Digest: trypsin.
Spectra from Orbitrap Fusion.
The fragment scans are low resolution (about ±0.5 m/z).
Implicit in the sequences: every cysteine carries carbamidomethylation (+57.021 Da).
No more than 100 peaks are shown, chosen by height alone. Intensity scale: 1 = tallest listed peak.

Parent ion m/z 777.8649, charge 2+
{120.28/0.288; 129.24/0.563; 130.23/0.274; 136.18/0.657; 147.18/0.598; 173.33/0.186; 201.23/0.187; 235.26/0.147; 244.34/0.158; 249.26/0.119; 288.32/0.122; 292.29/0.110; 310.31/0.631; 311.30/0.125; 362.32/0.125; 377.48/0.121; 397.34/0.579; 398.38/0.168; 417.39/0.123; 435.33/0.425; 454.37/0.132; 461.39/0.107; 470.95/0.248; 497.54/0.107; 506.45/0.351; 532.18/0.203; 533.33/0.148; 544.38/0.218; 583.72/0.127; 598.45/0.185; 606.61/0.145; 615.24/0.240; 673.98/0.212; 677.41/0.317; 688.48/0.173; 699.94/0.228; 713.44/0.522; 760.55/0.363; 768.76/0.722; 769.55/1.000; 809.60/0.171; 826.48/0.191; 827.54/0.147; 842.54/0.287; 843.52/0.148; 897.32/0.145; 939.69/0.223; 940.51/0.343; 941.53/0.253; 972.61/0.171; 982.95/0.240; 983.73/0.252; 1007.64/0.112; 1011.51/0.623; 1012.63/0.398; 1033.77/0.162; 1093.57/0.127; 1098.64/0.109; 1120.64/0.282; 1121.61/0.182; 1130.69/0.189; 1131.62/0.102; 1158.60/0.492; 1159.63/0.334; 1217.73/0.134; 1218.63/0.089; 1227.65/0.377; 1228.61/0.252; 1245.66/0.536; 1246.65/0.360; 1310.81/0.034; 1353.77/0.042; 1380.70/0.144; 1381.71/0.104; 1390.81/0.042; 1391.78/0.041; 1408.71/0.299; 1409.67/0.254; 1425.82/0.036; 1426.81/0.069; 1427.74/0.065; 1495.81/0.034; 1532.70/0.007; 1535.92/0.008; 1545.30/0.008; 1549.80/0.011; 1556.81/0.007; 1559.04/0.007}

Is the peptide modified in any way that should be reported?
No, none.

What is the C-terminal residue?
It is lysine (K).

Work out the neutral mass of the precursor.
1553.715 Da. Working: subtract the proton mass 1.00728 from the m/z, then multiply by 2.

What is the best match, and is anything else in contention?
- RYDYDLNAFSYK, 99%

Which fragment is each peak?
147.18: y(1)
310.31: y(2)
397.34: y(3)
544.38: y(4)
842.54: y(7)
1120.64: y(9)
699.94: y(11)++
435.33: b(3)
598.45: b(4)
713.44: b(5)
826.48: b(6)
940.51: b(7)
1011.51: b(8)
506.45: b(8)++
1158.60: b(9)
1245.66: b(10)
1408.71: b(11)
417.39: b(3)-H2O
1227.65: b(10)-H2O
1390.81: b(11)-H2O
129.24: a(1)
292.29: a(2) or y(2)-H2O
1217.73: y(10)-H2O or a(10)
1380.70: y(11)-H2O or a(11)
768.76: parent-H2O++
120.28: imm F
136.18: imm Y
398.38: y(3) 13C
843.52: y(7) 13C
941.53: b(7) 13C
1012.63: b(8) 13C
1121.61: y(9) 13C
1159.63: b(9) 13C
1246.65: b(10) 13C
1409.67: b(11) 13C

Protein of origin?
Protein REDUCED CHLOROPLAST COVERAGE 1 (REC1, F4HS99), residues 807 to 818 (not unique: other genes encoding it, 4).

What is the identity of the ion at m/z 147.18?
m/z 147.18 represents y(1), namely the last residue (K), charge 1+.

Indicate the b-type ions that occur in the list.
b3, b4, b5, b6, b7, b8, b9, b10 and b11.

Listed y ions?
y1, y2, y3, y4, y7, y9 and y11.